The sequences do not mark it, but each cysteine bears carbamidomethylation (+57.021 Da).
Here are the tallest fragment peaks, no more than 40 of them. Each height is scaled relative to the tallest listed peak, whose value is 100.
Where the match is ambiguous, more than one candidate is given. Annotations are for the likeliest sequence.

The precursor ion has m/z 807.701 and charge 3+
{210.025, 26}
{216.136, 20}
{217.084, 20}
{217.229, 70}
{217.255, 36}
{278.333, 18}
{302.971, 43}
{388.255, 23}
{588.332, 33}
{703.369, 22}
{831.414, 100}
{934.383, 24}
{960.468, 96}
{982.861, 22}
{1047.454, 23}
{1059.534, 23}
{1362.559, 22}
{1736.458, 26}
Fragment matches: 388.26 = y3 | 588.33 = y5 | 703.37 = y6 | 831.41 = y8 | 960.47 = y9 | 1059.53 = y10 | 216.14 = b2 | 934.38 = b9 | 1047.45 = b10 | 1362.56 = b13 | 217.08 = int. SE
Peptide call: SKSNDSEEGLEDAVEGADEALQK, strong, 90%
PTMs: none
Molecular formula: C97H157N27O45
Theoretical neutral mass: 2420.0827 Da
Cleavages seen: 9 of 22
From protein: T-complex protein 11-like protein 1 (TCP11L1, Q9NUJ3)
Taxon: Homo sapiens
Order not shown by the fragments: S1-K2, S3-G9, E11-A13, G16-A17, E19-A20, L21-K23

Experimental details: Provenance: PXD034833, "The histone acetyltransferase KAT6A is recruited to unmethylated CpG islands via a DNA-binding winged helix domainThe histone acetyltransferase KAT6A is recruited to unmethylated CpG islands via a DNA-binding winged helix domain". The biological source of the sample is Homo sapiens. Experimental condition: strain: HEK293; material: cells; extract: FLAG immunoprecipitation. Proteolytic enzyme: trypsin. The instrument was Q Exactive HF, and the fragmentation method was HCD.